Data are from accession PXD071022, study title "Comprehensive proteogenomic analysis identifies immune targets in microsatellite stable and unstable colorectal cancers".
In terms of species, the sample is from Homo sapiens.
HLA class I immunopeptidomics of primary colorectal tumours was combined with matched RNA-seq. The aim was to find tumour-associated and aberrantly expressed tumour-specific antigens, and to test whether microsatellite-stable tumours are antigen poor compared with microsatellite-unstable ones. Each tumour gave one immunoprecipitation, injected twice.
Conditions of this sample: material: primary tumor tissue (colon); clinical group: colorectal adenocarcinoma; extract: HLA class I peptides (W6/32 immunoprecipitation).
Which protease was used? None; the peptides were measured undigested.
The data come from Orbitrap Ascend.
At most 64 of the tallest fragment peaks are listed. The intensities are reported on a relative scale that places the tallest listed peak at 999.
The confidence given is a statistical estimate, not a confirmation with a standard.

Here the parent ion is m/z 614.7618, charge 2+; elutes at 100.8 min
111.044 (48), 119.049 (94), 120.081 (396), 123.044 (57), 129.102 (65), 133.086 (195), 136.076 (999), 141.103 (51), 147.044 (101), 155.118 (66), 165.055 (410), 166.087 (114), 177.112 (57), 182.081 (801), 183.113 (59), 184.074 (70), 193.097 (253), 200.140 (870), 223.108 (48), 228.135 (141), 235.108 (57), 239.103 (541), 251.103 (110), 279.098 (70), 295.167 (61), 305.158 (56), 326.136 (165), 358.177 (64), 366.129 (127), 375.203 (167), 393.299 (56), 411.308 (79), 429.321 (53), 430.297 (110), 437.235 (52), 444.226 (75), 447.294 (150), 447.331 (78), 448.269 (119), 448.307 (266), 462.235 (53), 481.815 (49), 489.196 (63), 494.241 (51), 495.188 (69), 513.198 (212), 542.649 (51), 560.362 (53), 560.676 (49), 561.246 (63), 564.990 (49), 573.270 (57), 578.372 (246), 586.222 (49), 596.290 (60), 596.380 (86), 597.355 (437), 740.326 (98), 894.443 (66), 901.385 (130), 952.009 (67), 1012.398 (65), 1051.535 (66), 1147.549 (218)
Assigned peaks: 120.081 = immonium F, 136.076 = immonium Y, 182.081 = y(1)+, 200.140 = a(2)+, 223.108 = internal SY-CO, 228.135 = b(2)+, 235.108 = internal FS, 239.103 = y(2)+, 251.103 = internal SY, 279.098 = internal YD, 326.136 = y(3)+, 358.177 = b(3)-NH3+, 366.129 = internal SYD, 375.203 = b(3)+, 444.226 = b(4)-H2O+, 462.235 = b(4)+, 489.196 = y(4)+, 513.198 = internal FSYD, 740.326 = b(6)+
Sequence: NIFSYDYSGY
Probability correct: 0.99
Competing matches: n/a
Calculated monoisotopic mass: 1227.5084 Da | Matched intensity: 52% | Cleavages seen: 7 of 9 | Order taken from the database: N1-I2, Y5-D6